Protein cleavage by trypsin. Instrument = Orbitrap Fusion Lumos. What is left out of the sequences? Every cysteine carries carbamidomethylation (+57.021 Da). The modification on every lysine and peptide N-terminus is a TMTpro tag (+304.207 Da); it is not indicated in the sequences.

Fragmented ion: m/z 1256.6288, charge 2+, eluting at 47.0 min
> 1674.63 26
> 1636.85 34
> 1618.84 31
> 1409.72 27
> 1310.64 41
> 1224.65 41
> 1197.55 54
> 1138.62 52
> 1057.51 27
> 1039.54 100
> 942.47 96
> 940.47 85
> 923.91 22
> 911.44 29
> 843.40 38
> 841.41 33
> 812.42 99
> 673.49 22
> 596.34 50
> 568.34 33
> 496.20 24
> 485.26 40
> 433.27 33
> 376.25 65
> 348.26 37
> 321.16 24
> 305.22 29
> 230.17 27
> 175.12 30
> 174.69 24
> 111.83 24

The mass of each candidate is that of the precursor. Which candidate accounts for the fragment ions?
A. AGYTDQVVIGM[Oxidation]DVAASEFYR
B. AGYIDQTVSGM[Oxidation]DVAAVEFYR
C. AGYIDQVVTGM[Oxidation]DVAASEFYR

Answer: A
Matched b and y fragment ions: 12 for A, 5 for B and 8 for C.

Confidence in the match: 99%
Identified fragments: 175.12 = y1+ | 305.22 = tag ion | 321.16 = y2-NH3+ | 348.26 = a1+ | 376.25 = b1+ | 433.27 = b2+ | 485.26 = y3+ | 568.34 = a3+ | 596.34 = b3+ | 812.42 = b5+ | 843.40 = y7+ | 940.47 = b6+ | 942.47 = y8+ | 1039.54 = b7+ | 1057.51 = y9+ | 1138.62 = b8+ | 1197.55 = y11-CH4SO+ | 1310.64 = y12-CH4SO+ | 1409.72 = y13-CH4SO+ | 1636.85 = y15-CH4SO+